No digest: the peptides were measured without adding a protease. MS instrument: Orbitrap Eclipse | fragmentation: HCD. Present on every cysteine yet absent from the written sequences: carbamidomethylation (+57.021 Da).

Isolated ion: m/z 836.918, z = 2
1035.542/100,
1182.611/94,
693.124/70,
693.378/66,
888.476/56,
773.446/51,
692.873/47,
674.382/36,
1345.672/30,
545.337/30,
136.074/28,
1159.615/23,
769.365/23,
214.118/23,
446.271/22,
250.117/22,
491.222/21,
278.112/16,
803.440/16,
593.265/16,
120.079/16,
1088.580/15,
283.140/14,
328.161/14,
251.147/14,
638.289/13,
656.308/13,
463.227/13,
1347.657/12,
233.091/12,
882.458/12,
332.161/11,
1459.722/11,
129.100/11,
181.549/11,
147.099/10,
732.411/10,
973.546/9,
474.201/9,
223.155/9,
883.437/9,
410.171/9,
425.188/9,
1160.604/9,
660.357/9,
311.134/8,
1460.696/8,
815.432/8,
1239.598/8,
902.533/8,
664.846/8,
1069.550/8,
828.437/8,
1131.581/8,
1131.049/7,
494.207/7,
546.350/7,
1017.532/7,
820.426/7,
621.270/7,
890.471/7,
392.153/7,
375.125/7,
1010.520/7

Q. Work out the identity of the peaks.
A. y4 446.271, y5 545.337, y6 674.382, y7 773.446, y8 888.476, y9 1035.542, y10 1182.611, y11 1345.672, y12 1459.722, b3 214.118, b4 328.161, b5 491.222, b6 638.289, y9-H2O 1017.532, b4-NH3 311.134, b5-NH3 474.201, b6-NH3 621.270, a5 463.227, int NY-CO 250.117, int NY 278.112, int FFD 410.171, F immonium 120.079, Y immonium 136.074

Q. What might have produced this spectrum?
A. GGVNYFFDVEVGRTI
Probability correct: 0.99
Probable co-eluting peptide: HLSCSALLQDNIADAVACAKRVV (3+, m/z 837.76): b2 251.147, y6 732.411, b7 769.365, y10 1088.580, y11 1159.615